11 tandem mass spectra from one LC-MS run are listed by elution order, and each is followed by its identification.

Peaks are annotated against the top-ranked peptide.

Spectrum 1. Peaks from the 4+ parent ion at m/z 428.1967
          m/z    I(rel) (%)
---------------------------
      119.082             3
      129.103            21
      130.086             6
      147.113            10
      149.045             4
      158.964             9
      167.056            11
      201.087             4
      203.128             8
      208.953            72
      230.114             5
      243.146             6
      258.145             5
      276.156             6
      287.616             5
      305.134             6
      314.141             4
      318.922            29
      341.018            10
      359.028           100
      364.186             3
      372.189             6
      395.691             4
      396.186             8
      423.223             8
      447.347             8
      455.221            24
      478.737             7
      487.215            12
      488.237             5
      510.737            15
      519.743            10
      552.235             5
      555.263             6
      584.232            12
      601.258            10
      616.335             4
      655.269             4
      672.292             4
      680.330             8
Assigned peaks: 129.103 y1-H2O, 130.086 y1-NH3, 147.113 y1, 243.146 b2, 258.145 y2-H2O, 276.156 y2, 372.189 b3, 395.691 y6-H2O++, 396.186 y6-NH3++, 423.223 y7-CH4SO++, 455.221 y7++, 487.215 b4, 488.237 y4-CH4SO, 510.737 y8-H2O++, 519.743 y8++, 552.235 y4, 555.263 y9++, 584.232 b5-NH3, 601.258 b5, 616.335 y5-CH4SO, 655.269 b6-NH3, 672.292 b6, 680.330 y5
Shortlist:
1. KNEDNAETQKM[Oxidation]EEK (0.99)
Elemental formula: C67H112N20O30S | Theoretical neutral mass: 1708.7574 Da

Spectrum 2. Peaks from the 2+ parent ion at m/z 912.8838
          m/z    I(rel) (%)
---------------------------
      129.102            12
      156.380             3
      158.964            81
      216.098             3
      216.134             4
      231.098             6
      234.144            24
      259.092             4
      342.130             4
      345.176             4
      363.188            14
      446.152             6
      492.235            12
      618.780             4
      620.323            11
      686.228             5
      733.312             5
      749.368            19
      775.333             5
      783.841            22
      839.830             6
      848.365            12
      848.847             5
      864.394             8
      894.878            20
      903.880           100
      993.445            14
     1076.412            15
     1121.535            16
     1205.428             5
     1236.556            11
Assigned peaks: 129.102 y1-H2O, 216.098 internal-TN, 216.134 y2-H2O, 231.098 a2, 234.144 y2, 259.092 b2, 342.130 b3-H2O, 345.176 y3-H2O, 363.188 y3, 446.152 internal-TNDD, 492.235 y4, 618.780 y10++, 620.323 y5, 686.228 b6-H2O, 733.312 y12++, 749.368 y6, 775.333 y13-NH3++, 783.841 y13++, 839.830 b14++, 848.365 y14++, 864.394 y7, 903.880 precursor-H2O++, 993.445 y8, 1076.412 b9, 1121.535 y9, 1205.428 b10, 1236.556 y10
Shortlist:
1. EETNDDKEDEKEESK (0.99)
Elemental formula: C71H113N19O37 | Theoretical neutral mass: 1823.7545 Da

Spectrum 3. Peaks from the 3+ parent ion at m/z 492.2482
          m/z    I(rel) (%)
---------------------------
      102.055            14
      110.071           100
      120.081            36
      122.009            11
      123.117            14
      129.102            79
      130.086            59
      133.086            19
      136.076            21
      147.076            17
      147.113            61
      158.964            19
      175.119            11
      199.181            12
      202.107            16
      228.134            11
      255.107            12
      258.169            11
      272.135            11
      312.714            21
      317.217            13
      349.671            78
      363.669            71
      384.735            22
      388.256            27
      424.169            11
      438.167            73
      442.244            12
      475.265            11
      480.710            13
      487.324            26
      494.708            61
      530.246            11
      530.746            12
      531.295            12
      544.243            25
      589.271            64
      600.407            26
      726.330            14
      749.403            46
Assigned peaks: 110.071 Imm-H, 129.102 y1-H2O, 130.086 y1-NH3, 136.076 Imm-Y, 147.113 y1, 228.134 internal-VAG, 255.107 b2-NH3, 272.135 b2, 317.217 y3, 363.669 b6++, 388.256 y4, 438.167 b7++, 487.324 y5, 494.708 b8++, 544.243 b9++, 589.271 b5, 600.407 y6, 726.330 b6, 749.403 y7
Shortlist:
1. DRPYGHC[+45.9877]LVAGLK (0.90)

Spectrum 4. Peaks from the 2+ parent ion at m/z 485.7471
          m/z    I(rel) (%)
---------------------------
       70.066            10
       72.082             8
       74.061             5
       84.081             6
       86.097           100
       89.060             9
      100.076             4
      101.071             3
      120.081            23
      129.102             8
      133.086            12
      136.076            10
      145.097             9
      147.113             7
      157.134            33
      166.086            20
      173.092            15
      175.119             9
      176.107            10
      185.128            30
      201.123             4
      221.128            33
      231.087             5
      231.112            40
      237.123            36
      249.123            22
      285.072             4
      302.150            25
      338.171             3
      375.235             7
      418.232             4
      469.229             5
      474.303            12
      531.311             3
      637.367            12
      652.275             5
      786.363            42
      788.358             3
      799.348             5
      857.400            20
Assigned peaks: 72.082 Imm-V, 74.061 Imm-T, 86.097 Imm-L/I, 136.076 Imm-Y, 157.134 a2, 175.119 y1, 185.128 b2, 201.123 internal-VT, 375.235 y3, 474.303 y4, 637.367 y5, 786.363 y6, 857.400 y7
Shortlist:
1. IAC[+45.9877]YVTVR (0.90)

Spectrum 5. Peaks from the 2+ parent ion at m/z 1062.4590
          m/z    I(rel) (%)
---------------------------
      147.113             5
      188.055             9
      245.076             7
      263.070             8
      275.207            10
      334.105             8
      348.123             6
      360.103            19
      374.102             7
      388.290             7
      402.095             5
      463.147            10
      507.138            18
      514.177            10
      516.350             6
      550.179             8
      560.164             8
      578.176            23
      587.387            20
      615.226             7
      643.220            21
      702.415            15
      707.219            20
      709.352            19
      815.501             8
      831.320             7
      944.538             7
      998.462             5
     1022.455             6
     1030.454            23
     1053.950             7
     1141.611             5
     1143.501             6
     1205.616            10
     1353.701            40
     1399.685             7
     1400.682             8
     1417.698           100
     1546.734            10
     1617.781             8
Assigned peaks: 147.113 y1, 245.076 b2, 263.070 internal-DM[Oxidation], 275.207 y2, 334.105 internal-DM[Oxidation]A, 348.123 internal-M[Oxidation]AE, 360.103 b3, 388.290 y3, 463.147 internal-EDM[Oxidation]A, 507.138 b4, 514.177 b5-CH4SO, 516.350 y4, 550.179 a5, 560.164 b5-H2O, 578.176 b5, 587.387 y5, 643.220 b6-CH4SO, 702.415 y6, 707.219 b6, 709.352 y12++, 815.501 y7, 944.538 y8, 1030.454 precursor-CH4SO++, 1053.950 precursor-NH3++, 1141.611 y10-CH4SO, 1205.616 y10, 1353.701 y12-CH4SO, 1399.685 y12-H2O, 1400.682 y12-NH3, 1417.698 y12, 1546.734 y13, 1617.781 y14
Shortlist:
1. DEDM[Oxidation]AEPDNM[Oxidation]EIDAQIKK (0.99)
Elemental formula: C85H138N22O37S2 | Theoretical neutral mass: 2122.9035 Da

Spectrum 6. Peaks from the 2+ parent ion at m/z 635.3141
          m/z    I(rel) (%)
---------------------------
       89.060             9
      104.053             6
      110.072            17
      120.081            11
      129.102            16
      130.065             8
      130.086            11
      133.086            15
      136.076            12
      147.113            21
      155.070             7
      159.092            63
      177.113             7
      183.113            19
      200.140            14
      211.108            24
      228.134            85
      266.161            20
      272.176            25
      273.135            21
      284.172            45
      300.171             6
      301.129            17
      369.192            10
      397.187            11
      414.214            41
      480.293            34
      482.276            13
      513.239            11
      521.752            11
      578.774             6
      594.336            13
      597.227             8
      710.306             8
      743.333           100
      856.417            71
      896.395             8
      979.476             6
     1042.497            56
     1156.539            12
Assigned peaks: 110.072 Imm-H, 129.102 y1-H2O, 130.086 y1-NH3, 147.113 y1, 159.092 Imm-W, 200.140 a2, 211.108 b2-NH3, 228.134 b2, 266.161 y2-H2O, 272.176 internal-WI-CO, 273.135 internal-NW-CO, 284.172 y2, 300.171 internal-WI, 301.129 internal-NW, 397.187 b3-NH3, 414.214 b3, 480.293 y4, 513.239 y8-NH3++, 521.752 y8++, 578.774 y9++, 594.336 y5, 743.333 y6, 856.417 y7, 1042.497 y8, 1156.539 y9
Shortlist:
1. INWIC[+45.9877]NPVHK (0.90)

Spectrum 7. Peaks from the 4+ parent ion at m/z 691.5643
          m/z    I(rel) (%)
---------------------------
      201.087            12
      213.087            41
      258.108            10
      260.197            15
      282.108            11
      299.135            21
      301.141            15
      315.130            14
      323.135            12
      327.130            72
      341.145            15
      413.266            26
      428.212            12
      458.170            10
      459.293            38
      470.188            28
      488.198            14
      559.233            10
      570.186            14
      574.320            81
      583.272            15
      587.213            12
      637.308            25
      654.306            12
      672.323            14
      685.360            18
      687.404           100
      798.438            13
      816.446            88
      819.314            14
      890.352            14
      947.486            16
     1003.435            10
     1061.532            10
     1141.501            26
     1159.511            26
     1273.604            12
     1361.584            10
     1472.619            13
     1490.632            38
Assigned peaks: 201.087 internal-AE, 213.087 b2-H2O, 258.108 internal-QE, 260.197 y2, 315.130 internal-DAQ, 327.130 internal-PDN, 341.145 b3-H2O, 428.212 internal-IDAQ, 458.170 internal-PDNM, 459.293 y4, 470.188 b4-H2O, 488.198 b4, 574.320 y5, 583.272 b5-H2O, 587.213 internal-PDNME, 637.308 y11++, 654.306 b6-H2O, 672.323 b6, 687.404 y6, 798.438 y7-H2O, 816.446 y7, 947.486 y8, 1061.532 y9, 1141.501 b10-H2O, 1159.511 b10, 1273.604 y11, 1361.584 b12, 1472.619 b13-H2O, 1490.632 b13
Shortlist:
1. ETQELAKDEDMAEPDNMEIDAQIK (0.99)
Elemental formula: C113H183N29O47S2 | Theoretical neutral mass: 2762.2263 Da

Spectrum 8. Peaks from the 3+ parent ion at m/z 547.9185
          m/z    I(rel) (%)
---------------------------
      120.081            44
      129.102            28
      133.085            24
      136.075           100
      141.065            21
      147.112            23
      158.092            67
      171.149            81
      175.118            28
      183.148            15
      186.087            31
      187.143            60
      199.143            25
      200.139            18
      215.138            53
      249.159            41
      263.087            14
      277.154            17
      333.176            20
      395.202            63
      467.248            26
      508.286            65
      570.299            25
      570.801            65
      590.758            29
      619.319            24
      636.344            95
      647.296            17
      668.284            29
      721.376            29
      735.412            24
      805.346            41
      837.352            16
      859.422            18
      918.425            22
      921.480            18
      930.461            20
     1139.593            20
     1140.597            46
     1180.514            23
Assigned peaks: 129.102 y1-H2O, 136.075 Imm-Y, 147.112 y1, 158.092 a2, 186.087 b2, 333.176 y3, 590.758 y10++, 647.296 y11++, 668.284 y6, 805.346 y7, 918.425 y8, 1180.514 y10
Shortlist:
1. NAYIC[+45.9877]LIHYGDGEK (0.90)

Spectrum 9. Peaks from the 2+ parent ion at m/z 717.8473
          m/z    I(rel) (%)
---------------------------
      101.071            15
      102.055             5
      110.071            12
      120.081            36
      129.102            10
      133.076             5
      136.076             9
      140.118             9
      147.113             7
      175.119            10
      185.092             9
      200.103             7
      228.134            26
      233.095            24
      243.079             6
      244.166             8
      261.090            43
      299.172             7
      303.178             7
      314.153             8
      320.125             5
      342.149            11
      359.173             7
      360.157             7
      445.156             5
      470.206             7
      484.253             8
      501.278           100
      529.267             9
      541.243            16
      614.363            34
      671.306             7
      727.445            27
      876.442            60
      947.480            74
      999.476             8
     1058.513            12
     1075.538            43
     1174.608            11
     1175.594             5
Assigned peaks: 101.071 Imm-Q, 102.055 a1, 175.119 y1, 200.103 internal-QA, 228.134 internal-VQ, 233.095 a2, 243.079 b2-H2O, 261.090 b2, 299.172 y6-NH3++, 342.149 b3-H2O, 359.173 internal-MVQ, 360.157 b3, 470.206 b4-H2O, 484.253 y5-NH3, 501.278 y5, 529.267 y10-H2O++, 541.243 b5-H2O, 614.363 y6, 727.445 y7, 876.442 y8, 947.480 y9, 1058.513 y10-NH3, 1075.538 y10, 1174.608 y11
Shortlist:
1. EMVQAC[+45.9877]LLPGATR (0.90)
Protein match: Small ribosomal subunit protein uS14c (rps14, P56804) | Protein's organism: Arabidopsis thaliana

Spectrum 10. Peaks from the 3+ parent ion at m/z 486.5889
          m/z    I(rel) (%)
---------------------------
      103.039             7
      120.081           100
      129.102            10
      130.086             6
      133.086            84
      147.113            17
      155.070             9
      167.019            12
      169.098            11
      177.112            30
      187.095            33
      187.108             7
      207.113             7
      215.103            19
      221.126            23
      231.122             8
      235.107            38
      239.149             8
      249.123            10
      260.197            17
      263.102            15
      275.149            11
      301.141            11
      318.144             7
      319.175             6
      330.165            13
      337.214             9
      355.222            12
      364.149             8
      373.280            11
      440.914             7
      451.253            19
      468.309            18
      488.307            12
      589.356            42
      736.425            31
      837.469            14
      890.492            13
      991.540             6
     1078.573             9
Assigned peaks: 120.081 Imm-F, 129.102 y1-H2O, 130.086 y1-NH3, 147.113 y1, 187.108 a2, 207.113 internal-FS-CO, 215.103 b2, 221.126 internal-TF-CO, 235.107 internal-FS, 249.123 internal-TF, 260.197 y2, 263.102 internal-DF, 330.165 internal-TDI, 364.149 internal-FTD, 373.280 y3, 488.307 y4, 589.356 y5, 736.425 y6, 837.469 y7, 890.492 y8-H2O, 991.540 y9-H2O, 1078.573 y10-H2O
Shortlist:
1. VDFSTATFTDILK (0.99)
Elemental formula: C67H104N14O22 | Theoretical neutral mass: 1456.7450 Da

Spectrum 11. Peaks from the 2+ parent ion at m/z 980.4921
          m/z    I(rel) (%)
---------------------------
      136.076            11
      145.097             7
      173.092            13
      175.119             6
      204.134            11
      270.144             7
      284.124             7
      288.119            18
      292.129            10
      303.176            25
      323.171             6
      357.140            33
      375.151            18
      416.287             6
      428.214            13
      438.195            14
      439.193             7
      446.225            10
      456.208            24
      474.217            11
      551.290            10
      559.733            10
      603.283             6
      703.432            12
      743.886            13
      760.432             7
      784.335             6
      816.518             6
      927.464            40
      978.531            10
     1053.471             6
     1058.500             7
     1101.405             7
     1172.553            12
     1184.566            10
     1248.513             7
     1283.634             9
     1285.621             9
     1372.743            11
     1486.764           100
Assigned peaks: 145.097 a2, 173.092 b2, 204.134 y2, 288.119 b3, 357.140 b4-H2O, 375.151 b4, 416.287 y4, 446.225 a5, 456.208 b5-H2O, 474.217 b5, 703.432 y7, 743.886 y14++, 816.518 y8, 1486.764 y14
Shortlist:
1. TADSVPDDDDLLSSILVGK (0.90)
Elemental formula: C83H138N20O34 | Theoretical neutral mass: 1958.9684 Da

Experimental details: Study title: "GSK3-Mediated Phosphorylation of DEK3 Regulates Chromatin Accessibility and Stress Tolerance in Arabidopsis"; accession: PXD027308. The origin of the sample is Arabidopsis thaliana. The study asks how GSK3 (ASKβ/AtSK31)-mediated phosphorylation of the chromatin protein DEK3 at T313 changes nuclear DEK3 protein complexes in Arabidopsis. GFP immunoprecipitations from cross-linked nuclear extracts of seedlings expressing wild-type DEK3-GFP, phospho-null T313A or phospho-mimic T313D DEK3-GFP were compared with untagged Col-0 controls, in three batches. The sample: material: seedling nuclei; time: 10 days old; genotype: DEK3-GFP wild type; treatment: GFP immunoprecipitation; extract: anti-GFP pull-down of cross-linked nuclear extract. Digestion was done with trypsin. Instrument: Q Exactive; fragmentation: HCD.